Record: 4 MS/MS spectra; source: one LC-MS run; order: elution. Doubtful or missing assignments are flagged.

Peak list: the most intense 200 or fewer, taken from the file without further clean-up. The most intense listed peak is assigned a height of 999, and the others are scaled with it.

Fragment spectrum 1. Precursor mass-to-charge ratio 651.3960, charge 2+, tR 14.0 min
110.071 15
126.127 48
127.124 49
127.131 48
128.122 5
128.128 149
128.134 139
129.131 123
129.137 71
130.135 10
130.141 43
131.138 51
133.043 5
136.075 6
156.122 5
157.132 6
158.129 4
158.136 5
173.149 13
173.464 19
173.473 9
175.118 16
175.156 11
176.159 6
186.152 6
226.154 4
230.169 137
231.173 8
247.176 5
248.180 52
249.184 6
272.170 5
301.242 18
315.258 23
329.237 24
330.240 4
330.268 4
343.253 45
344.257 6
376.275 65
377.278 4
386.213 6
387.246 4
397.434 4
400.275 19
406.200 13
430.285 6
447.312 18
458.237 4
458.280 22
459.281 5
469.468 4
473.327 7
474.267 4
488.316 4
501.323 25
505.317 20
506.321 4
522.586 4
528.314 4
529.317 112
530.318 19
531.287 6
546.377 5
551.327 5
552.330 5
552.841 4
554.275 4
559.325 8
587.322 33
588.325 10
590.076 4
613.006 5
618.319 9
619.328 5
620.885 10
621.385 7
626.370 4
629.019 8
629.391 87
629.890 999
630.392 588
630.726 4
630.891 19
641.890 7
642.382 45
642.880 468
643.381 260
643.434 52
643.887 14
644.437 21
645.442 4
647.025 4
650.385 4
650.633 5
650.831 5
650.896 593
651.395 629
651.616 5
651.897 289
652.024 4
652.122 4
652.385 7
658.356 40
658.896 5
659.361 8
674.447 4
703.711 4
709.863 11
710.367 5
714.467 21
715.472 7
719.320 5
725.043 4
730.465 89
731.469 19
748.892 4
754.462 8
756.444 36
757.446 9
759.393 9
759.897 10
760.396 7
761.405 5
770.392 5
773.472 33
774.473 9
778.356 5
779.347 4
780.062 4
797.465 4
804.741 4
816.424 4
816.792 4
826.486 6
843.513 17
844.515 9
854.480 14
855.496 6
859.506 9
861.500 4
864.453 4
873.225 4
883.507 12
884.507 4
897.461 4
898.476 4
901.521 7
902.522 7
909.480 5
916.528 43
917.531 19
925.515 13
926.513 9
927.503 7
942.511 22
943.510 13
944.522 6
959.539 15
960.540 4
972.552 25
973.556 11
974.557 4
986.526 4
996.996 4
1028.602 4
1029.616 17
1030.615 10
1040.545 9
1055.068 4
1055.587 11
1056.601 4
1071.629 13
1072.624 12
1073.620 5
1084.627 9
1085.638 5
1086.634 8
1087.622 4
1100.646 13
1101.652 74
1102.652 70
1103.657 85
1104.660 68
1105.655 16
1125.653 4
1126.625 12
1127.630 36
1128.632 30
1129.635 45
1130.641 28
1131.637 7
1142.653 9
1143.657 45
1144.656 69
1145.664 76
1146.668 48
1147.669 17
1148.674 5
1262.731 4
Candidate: (+229.16)-VEEAPVAK(+229.16) via the M+1 peak (prob. 85%)
Modified residues: a TMT 6/10/11-plex tag on the N-terminus and a TMT 6/10/11-plex tag on K8 | Chemical formula: C53[13C]8H103N11[15N]2O17 | Monoisotopic mass: 1299.7804 Da | Matched intensity: 50% | Protein match: Uncharacterized protein (CTHT_0052820, G0SDS5)
Assigned peaks: tag reporter 126.13 | tag reporter 127.12 | tag reporter 127.13 | tag reporter 128.12 | tag reporter 128.13 | tag reporter 128.13 | tag reporter 129.13 | tag reporter 129.14 | tag reporter 130.14 | tag reporter 130.14 | tag reporter 131.14 | cleaved tag 230.17 | cleaved tag 13C 231.17 | a1 301.24 | b1 329.24 | b1 13C 330.24 | y1 376.28 | y1 13C 377.28 | a2 430.29 | y2 447.31 | b2 458.28 | b2 13C 459.28 | y3 546.38 | a3 559.33 | b3 587.32 | b3 13C 588.33 | precursor-H2O(2+) 641.89 | precursor-NH3(2+) 642.38 | precursor-NH3(2+) 13C 642.88 | precursor-NH3(2+) 13C2 643.38 | y4 643.43 | precursor-NH3(2+) 13C3 643.89 | y4 13C 644.44 | y4 13C2 645.44 | precursor(2+) 650.90 | precursor(2+) 13C 651.40 | precursor(2+) 13C2 651.90 | b4 658.36 | b4 13C 659.36 | y5 714.47 | y5 13C 715.47 | y6-NH3 826.49 | y6 843.51 | y6 13C 844.52 | b6 854.48 | b7 925.52 | b7 13C 926.51 | y7 972.55 | y7 13C 973.56 | y7 13C2 974.56

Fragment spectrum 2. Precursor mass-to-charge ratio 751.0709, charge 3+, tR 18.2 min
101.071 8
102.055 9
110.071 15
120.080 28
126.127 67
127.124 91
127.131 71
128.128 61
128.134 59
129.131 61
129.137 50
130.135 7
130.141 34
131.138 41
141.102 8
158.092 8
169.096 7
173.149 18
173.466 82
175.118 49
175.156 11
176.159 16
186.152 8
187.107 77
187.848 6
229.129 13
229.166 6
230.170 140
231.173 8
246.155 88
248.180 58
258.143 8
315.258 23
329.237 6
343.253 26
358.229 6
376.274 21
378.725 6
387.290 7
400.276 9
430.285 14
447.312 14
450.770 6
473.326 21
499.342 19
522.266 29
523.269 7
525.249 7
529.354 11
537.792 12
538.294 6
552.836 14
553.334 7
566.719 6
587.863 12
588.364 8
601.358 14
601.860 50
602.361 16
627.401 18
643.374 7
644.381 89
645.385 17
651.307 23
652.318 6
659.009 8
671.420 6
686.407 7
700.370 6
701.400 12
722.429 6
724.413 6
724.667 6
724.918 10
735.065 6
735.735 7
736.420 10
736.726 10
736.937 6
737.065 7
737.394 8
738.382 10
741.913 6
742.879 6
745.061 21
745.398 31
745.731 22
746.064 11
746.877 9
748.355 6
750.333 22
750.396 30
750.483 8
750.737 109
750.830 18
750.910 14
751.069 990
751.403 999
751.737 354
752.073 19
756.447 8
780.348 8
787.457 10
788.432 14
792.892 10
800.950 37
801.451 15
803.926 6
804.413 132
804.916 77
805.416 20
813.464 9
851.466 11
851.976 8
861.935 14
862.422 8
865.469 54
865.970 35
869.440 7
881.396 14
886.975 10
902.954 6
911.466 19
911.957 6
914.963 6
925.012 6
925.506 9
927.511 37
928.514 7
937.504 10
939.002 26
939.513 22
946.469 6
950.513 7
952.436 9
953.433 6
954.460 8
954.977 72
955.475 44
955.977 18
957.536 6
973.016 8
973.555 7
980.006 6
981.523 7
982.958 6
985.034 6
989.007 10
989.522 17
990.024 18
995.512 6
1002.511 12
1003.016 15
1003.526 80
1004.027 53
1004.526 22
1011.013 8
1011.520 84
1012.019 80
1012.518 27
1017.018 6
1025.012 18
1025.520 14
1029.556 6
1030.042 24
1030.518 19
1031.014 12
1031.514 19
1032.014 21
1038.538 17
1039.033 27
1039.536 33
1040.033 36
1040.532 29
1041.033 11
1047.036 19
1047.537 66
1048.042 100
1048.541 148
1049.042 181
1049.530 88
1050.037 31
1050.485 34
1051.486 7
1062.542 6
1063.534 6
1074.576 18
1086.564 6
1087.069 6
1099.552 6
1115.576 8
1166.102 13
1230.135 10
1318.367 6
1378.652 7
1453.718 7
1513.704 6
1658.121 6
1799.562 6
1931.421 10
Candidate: none found

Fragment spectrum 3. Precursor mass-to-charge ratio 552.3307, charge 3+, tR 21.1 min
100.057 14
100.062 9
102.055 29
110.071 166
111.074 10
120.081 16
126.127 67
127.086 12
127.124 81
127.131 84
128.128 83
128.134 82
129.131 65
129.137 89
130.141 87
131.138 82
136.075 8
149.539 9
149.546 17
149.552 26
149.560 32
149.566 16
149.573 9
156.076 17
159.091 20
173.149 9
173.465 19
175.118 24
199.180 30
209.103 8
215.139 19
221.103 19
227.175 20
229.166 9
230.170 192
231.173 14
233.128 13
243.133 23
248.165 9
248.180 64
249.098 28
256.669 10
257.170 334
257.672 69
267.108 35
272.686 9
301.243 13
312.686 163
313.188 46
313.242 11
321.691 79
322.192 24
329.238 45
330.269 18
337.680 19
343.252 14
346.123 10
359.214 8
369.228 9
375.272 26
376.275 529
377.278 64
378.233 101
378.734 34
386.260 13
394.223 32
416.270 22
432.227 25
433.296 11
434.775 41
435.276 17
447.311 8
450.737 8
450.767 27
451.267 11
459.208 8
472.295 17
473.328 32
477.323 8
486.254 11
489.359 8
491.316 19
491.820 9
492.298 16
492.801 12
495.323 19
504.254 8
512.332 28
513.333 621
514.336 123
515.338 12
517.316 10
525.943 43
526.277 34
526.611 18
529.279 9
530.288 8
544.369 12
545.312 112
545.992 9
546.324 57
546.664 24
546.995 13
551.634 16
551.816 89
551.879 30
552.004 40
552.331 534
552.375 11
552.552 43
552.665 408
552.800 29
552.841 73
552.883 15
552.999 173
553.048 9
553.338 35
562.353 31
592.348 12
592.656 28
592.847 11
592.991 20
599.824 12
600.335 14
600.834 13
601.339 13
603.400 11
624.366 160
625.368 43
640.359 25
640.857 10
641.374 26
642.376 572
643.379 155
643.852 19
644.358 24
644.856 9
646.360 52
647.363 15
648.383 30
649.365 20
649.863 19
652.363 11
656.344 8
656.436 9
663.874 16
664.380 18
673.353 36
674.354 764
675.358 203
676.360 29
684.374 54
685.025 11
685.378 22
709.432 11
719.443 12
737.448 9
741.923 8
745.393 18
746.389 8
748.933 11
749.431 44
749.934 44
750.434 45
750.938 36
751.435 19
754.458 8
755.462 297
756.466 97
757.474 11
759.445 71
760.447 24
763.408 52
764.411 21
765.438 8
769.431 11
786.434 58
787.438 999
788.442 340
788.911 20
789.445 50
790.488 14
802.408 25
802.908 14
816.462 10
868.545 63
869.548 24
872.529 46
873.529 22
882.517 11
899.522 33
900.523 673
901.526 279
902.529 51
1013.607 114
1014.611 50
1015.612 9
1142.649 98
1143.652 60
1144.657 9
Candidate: (+229.16)-VSEELLIEHK(+229.16) (prob. 99%)
Modified residues: a TMT 6/10/11-plex tag on the N-terminus and a TMT 6/10/11-plex tag on K10 | Chemical formula: C69[13C]8H129N15[15N]2O22 | Monoisotopic mass: 1653.9707 Da | Error: -0.3 ppm | Matched intensity: 81% | Protein match: Programmed cell death protein 2 C-terminal domain-containing protein (CTHT_0019110, G0S2Z8) | Specificity: one end was not made by the enzyme
Assigned peaks: immonium E 102.06 | immonium H 110.07 | immonium H 13C 111.07 | tag reporter 126.13 | tag reporter 127.12 | tag reporter 127.13 | tag reporter 128.13 | tag reporter 128.13 | tag reporter 129.13 | tag reporter 129.14 | tag reporter 130.14 | tag reporter 131.14 | internal LL-CO 199.18 | internal EL-CO 215.14 | internal LL 227.18 | cleaved tag 230.17 | cleaved tag 13C 231.17 | internal EL 243.13 | internal EH-H2O 249.10 | y2(2+) 257.17 | y2(2+) 13C 257.67 | internal EH 267.11 | a1 301.24 | y3-H2O(2+) 312.69 | y3-H2O(2+) 13C 313.19 | y3(2+) 321.69 | y3(2+) 13C 322.19 | b1 329.24 | internal SEE 346.12 | y4-H2O(2+) 369.23 | y1 376.28 | y1 13C 377.28 | y4(2+) 378.23 | y4(2+) 13C 378.73 | b2 416.27 | y5(2+) 434.78 | y5(2+) 13C 435.28 | internal SEEL 459.21 | y6(2+) 491.32 | y6(2+) 13C 491.82 | y2-H2O 495.32 | y2 513.33 | y2 13C 514.34 | y2 13C2 515.34 | a3 517.32 | b3 545.31 | precursor-H2O(3+) 546.32 | precursor-H2O(3+) 13C 546.66 | precursor-H2O(3+) 13C2 547.00 | precursor(3+) 552.33 | precursor(3+) 13C 552.67 | y3-H2O 624.37 | y3-H2O 13C 625.37 | b9(2+) 640.36 | b9(2+) 13C 640.86 | y3 642.38 | y3 13C 643.38 | a4 646.36 | a4 13C 647.36 | b4-H2O 656.34 | y9(2+) 663.87 | y9(2+) 13C 664.38 | b4 674.35 | b4 13C 675.36 | b4 13C2 676.36 | y4-H2O 737.45 | y4 755.46 | y4 13C 756.47 | y4 13C2 757.47 | a5 759.45 | a5 13C 760.45 | b5-H2O 769.43 | b5 787.44 | b5 13C 788.44 | b5 13C2 789.45 | y5 868.55 | y5 13C 869.55 | a6 872.53 | a6 13C 873.53 | b6-H2O 882.52 | b6 900.52 | b6 13C 901.53 | b6 13C2 902.53 | b7 1013.61 | b7 13C 1014.61 | b7 13C2 1015.61 | b8 1142.65 | b8 13C 1143.65 | b8 13C2 1144.66

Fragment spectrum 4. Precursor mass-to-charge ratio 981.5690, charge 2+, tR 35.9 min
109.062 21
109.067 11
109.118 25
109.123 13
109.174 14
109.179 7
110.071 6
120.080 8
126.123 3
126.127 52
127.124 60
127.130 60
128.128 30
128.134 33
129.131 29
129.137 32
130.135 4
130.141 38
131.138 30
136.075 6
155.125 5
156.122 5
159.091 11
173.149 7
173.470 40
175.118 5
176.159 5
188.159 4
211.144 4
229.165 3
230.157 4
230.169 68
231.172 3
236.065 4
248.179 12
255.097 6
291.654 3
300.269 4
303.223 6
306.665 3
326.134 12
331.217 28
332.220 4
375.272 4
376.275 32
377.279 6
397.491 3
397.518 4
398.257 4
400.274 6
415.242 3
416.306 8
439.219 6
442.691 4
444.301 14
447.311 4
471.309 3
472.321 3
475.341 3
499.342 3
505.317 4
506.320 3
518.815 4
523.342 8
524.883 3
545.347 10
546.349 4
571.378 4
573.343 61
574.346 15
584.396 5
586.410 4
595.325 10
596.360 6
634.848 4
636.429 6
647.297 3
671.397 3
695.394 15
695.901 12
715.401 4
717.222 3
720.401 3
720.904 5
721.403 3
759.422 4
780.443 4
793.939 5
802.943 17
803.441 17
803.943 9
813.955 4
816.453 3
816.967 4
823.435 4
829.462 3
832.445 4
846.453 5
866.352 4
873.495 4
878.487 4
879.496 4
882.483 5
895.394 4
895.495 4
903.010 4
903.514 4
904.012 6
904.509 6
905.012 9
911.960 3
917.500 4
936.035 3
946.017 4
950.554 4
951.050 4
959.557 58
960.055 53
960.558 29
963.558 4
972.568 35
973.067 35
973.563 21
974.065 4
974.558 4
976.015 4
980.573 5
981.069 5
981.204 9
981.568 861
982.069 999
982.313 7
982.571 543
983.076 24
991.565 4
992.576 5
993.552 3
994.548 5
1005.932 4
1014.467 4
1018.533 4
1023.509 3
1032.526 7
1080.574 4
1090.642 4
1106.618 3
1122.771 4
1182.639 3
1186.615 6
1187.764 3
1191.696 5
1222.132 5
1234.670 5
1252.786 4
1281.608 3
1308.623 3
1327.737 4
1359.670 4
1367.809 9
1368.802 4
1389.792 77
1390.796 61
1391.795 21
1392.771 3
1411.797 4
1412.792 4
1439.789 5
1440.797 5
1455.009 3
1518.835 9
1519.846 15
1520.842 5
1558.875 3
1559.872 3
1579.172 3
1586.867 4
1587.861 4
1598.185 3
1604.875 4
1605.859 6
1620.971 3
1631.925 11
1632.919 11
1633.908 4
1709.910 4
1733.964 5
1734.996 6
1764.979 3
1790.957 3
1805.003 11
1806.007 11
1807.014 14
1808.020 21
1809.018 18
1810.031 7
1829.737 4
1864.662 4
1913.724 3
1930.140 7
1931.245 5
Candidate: no confident match

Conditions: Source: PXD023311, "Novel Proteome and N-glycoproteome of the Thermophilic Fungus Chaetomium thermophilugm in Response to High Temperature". The analysed material came from Thermochaetoides thermophila. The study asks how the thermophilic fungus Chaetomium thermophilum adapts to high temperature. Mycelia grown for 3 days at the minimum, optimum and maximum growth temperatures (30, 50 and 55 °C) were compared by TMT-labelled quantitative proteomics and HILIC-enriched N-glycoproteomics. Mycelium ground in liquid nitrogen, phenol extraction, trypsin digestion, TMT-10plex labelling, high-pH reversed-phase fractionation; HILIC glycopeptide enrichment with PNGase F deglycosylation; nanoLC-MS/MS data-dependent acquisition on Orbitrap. The sample: strain: CGMCC 3.17990; material: mycelium; medium: CCM medium; time: 3 days growth; temperature: 30, 50 and 55 °C mixed in one TMT set; fraction: 10. Peptides were produced with trypsin as the protease. MS/MS on Q Exactive Plus, fragmentation by HCD.